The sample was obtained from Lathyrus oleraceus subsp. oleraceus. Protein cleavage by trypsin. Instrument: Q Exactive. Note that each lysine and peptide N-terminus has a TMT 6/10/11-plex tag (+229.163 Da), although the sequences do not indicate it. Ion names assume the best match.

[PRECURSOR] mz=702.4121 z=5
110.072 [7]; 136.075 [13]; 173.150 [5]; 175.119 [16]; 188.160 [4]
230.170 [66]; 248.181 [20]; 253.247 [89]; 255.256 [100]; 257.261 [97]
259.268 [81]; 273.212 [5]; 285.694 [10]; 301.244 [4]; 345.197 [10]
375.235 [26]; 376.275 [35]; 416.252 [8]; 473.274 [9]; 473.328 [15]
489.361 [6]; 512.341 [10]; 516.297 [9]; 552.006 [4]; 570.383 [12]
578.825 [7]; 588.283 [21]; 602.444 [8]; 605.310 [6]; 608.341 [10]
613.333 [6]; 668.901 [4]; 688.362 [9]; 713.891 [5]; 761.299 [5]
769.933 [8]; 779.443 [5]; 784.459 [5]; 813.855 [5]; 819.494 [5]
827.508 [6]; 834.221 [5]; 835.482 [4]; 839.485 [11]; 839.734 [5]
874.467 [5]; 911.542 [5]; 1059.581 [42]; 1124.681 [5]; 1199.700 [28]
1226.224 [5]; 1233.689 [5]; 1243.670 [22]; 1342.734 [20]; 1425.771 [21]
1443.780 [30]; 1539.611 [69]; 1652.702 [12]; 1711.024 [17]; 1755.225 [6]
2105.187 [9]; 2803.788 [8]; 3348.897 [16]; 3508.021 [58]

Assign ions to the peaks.
mz,ion
175.119,y1 +R
375.235,y3 +LS
688.362,y6 +PTD
1199.700,y9 +PGK
827.508,y11++ +PK
552.006,y11+++
1711.024,y12 +G
345.197,b1 +D
588.283,b3 +QD
473.274,b4++ +K
1059.581,b5 +N
578.825,b6++ +P
1243.670,b7 +S
1342.734,b8 +V
1443.780,b9 +T
835.482,b11++ +IL
911.542,y13-NH3++
1124.681,y17-NH3++
613.333,b7-H2O++
1425.771,b9-H2O
769.933,b10-H2O++
3508.021,prec
512.341,int(GPK)
230.170,whole tag

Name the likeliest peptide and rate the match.
DQDKNPSVTILQGPKPGKPTDLSR, 99%

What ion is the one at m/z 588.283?
At m/z 588.283 the ion is b3, which denotes the first 3 residues (DQD), charge 1+.

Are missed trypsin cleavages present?
1 skipped, after K4.